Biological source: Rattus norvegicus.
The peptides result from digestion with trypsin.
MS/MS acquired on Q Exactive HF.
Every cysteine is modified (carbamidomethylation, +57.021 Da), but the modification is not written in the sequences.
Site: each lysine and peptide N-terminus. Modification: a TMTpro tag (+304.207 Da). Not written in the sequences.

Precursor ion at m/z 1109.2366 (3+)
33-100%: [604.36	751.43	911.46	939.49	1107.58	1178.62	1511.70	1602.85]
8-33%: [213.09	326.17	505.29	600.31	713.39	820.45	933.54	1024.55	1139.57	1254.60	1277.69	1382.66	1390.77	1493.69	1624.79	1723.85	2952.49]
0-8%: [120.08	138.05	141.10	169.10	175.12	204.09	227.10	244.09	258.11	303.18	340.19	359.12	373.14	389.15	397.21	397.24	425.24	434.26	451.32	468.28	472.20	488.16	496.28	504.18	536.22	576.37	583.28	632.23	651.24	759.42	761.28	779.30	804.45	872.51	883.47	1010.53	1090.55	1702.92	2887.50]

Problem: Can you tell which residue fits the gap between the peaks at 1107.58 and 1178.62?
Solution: The gap is 71.04, which matches alanine (A), residue mass 71.04.

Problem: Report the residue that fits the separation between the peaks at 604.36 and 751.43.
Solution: With a residue mass of 147.07, phenylalanine (F) matches the gap of 147.07.

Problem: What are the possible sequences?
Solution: EAVFCLDDQELVPDLVAPAPELPAEQR
Certainty: 0.99
Lower-ranked matches: nothing close

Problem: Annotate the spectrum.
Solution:
120.08  immonium F
141.10  AP-CO internal
169.10  AP internal
175.12  y(1)
213.09  PD internal
227.10  PE internal
244.09  DQ internal
258.11  QE internal
303.18  y(2)
326.17  PDL internal
340.19  PEL internal
359.12  DDQ internal
373.14  DQE internal
389.15  CLD internal
425.24  LVPD internal
434.26  b(1)
472.20  LDDQ internal
488.16  DDQE internal
496.28  PDLVA internal
504.18  CLDD internal
505.29  b(2)
536.22  FCLD internal
576.37  a(3)
583.28  y(5)-NH3
600.31  y(5)
604.36  b(3)
713.39  y(6)
751.43  b(4)
883.47  a(5)
911.46  b(5)
939.49  y(8)
1010.53  y(9)
1024.55  b(6)
1090.55  y(10)-NH3
1107.58  y(10)
1139.57  b(7)
1178.62  y(11)
1254.60  b(8)
1277.69  y(12)
1382.66  b(9)
1390.77  y(13)
1493.69  b(10)-H2O
1511.70  b(10)
1602.85  y(15)
1624.79  b(11)
1723.85  b(12)

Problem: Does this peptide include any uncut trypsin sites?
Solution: Zero missed sites.

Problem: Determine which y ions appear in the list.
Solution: y1, y2, y5, y6, y8, y9, y10, y11, y12, y13 and y15.

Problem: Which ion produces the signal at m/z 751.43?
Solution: The peak at m/z 751.43 belongs to b(4), i.e. the first 4 residues (EAVF), charge 1+.